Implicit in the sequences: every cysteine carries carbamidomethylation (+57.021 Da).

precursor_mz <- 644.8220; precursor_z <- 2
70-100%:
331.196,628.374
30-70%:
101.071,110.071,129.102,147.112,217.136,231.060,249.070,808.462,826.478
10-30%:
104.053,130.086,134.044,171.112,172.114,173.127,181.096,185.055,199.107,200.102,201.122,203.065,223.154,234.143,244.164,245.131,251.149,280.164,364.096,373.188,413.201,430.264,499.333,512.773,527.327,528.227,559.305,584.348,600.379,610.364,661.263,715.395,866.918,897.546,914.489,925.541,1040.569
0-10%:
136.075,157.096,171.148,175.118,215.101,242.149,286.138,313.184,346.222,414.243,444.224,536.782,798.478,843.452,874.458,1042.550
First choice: RGVTITPTVDDD [99%]
PTMs: none
Precursor mass error: -0.9 ppm
Matched intensity: 38%
Backbone bonds with an ion: 7 of 11
From protein: protein-synthesizing GTPase (EIF2S3B, A0A671XBB7)
Residues: 461-472
Order taken from the database: R1-T4, P7-T8
Assigned peaks: 134.044: y1+; 231.060: y2-H2O+; 249.070: y2+; 364.096: y3+; 413.201: int(PTVD); 414.243: b4+; 499.333: a5+; 527.327: b5+; 528.227: int(PTVDD); 600.379: a6+; 610.364: b6-H2O+; 628.374: b6+; 661.263: y6+; 798.478: a8+; 808.462: b8-H2O+; 826.478: b8+; 897.546: a9+; 925.541: b9+; 1040.569: b10+

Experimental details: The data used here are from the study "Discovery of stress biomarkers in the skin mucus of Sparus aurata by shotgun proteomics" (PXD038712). The sample analysed here came from Sparus aurata. Sample details: material: skin mucus; treatment: hypoxia. The protein sample was treated with trypsin for digestion. Analysis was carried out on Q Exactive.